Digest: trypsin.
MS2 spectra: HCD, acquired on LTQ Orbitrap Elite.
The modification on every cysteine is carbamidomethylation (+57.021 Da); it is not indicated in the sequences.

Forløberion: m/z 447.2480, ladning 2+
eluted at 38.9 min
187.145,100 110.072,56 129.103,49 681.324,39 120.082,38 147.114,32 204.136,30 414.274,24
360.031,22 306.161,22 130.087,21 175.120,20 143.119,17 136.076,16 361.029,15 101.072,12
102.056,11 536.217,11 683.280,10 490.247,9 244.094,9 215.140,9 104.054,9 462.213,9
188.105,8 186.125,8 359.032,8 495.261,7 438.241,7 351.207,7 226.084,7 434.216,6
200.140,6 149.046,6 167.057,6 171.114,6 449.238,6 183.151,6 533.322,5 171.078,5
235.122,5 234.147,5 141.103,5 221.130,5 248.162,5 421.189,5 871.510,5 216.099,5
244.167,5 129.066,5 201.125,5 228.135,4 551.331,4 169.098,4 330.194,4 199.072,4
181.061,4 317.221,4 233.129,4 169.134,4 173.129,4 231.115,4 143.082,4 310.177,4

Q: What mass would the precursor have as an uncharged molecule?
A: Neutral mass = 2 × (m/z − 1.00728) = 892.481 Da.

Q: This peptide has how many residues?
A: It contains 8 residues.

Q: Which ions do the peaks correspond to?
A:
147.114 y1 +K
204.136 y2 +G
317.221 y3 +L
414.274 y4 +P
551.331 y5 +H
244.094 b2 +EN
129.103 y1-18
130.087 y1-17
186.125 y2-18
226.084 b2-18
462.213 b4-18
102.056 a1
216.099 a2
438.241 p-18^2+
110.072 H immonium

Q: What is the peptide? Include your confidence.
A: ENVHPLGK (confident)